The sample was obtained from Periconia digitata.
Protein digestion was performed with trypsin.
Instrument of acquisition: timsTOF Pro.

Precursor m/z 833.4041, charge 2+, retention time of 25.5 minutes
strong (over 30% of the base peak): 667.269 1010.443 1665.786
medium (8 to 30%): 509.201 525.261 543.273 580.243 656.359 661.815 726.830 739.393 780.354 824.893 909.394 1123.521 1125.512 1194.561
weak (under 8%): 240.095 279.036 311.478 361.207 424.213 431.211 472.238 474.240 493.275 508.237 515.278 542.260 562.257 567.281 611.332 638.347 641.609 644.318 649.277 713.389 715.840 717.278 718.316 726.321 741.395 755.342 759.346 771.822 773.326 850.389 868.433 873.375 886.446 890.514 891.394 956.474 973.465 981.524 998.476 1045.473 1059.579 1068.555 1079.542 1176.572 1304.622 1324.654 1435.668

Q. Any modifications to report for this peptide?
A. Yes. To be listed: carbamidomethylation on C13.

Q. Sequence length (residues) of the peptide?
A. 15 amino acid residues.

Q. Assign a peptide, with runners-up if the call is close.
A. LTEQAITELSASC(+57.02)DK, firm

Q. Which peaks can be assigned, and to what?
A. 509.20: y_4; 580.24: y_5 +A; 667.27: y_6 +S; 780.35: y_7 +L; 909.39: y_8 +E; 1010.44: y_9 +T; 1123.52: y_10 +I; 1194.56: y_11 +A; 661.82: y_12++ +Q; 472.24: b_4; 543.27: b_5 +A; 656.36: b_6 +I; 886.45: b_8 +TE; 1304.62: y_12-H2O; 525.26: b_5-H2O; 638.35: b_6-H2O; 739.39: b_7-H2O; 868.43: b_8-H2O; 981.52: b_9-H2O; 1068.56: b_10-H2O; 515.28: a_5; 824.89: precursor-NH3++; 1665.79: precursor; 431.21: TELS internal

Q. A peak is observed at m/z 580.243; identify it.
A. The peak at m/z 580.243 is the ion y_5, which here means the last 5 residues (ASCDK), charge 1+.

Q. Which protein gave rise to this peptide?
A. BHLH domain-containing protein (PDIGIT_LOCUS4162, A0A9W4U7X9), residues 243 to 257.

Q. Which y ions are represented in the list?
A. y4, y5, y6, y7, y8, y9, y10, y11 and y12.